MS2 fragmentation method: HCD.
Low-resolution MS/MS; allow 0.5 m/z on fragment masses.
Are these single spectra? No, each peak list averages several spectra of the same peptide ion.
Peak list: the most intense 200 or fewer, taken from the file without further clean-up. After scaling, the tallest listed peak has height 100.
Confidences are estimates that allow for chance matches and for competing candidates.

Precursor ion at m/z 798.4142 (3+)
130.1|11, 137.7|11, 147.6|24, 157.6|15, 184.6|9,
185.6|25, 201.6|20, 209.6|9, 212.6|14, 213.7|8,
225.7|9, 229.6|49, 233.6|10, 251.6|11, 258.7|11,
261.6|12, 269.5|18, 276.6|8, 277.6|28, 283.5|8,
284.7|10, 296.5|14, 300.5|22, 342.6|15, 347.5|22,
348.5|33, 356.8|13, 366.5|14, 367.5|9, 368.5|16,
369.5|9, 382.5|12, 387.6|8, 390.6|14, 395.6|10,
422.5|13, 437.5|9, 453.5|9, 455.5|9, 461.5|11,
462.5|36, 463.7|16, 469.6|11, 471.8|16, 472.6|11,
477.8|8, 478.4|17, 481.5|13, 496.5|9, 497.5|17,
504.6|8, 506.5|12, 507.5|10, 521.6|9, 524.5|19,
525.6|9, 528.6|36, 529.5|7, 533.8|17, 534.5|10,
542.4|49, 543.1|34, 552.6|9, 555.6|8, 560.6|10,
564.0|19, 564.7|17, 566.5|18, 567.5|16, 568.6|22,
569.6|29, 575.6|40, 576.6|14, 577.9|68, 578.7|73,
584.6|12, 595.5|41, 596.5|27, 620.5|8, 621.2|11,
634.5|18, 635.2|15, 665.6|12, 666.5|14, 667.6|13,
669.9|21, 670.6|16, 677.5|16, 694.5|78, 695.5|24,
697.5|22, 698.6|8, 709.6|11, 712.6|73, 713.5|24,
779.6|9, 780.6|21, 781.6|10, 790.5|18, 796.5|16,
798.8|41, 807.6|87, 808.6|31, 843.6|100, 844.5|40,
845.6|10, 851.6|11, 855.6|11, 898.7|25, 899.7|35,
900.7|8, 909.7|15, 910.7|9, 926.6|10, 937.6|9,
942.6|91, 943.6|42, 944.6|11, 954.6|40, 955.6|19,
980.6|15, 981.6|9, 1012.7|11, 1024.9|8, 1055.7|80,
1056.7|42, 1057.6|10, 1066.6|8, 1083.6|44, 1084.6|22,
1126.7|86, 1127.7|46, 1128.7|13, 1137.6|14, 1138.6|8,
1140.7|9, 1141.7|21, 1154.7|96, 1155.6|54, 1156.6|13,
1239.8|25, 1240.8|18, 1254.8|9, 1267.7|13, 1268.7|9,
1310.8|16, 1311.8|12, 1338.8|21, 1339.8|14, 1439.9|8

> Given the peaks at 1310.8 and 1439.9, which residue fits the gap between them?
The gap comes to 129.1. The residue that fits is glutamate (E), residue mass 129.0.

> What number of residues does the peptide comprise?
It contains 22 residues.

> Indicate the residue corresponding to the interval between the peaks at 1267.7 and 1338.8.
The gap is 71.1, which matches alanine (A), residue mass 71.0.

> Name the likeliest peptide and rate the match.
- NNASHAVLFEALALVMHLDAEK (confidence 99%)

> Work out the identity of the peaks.
462.5 y4 | 575.6 y5 | 712.6 y6 | 843.6 y7 | 942.6 y8 | 1055.7 y9 | 528.6 y9²⁺ | 1126.7 y10 | 1239.8 y11 | 620.5 y11²⁺ | 1310.8 y12 | 1439.9 y13 | 387.6 b4 | 524.5 b5 | 595.5 b6 | 694.5 b7 | 807.6 b8 | 954.6 b9 | 542.4 b10²⁺ | 1154.7 b11 | 577.9 b11²⁺ | 1267.7 b12 | 634.5 b12²⁺ | 1338.8 b13 | 283.5 b3-NH3 | 576.6 y5 isotope | 695.5 b7 isotope | 713.5 y6 isotope | 808.6 b8 isotope | 844.5 y7 isotope | 943.6 y8 isotope | 955.6 b9 isotope | 1056.7 y9 isotope | 1127.7 y10 isotope | 1155.6 b11 isotope | 1240.8 y11 isotope | 1268.7 b12 isotope | 1311.8 y12 isotope | 1339.8 b13 isotope

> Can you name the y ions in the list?
y4, y5, y6, y7, y8, y9, y10, y11, y12 and y13.

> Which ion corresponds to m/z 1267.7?
Ion b12 is the peak at m/z 1267.7: the first 12 residues (NNASHAVLFEAL), charge 1+.

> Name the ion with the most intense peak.
The peak at m/z 843.6 comes from y7, that is, the last 7 residues (MHLDAEK), charge 1+.

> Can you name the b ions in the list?
b4, b5, b6, b7, b8, b9, b10, b11, b12 and b13.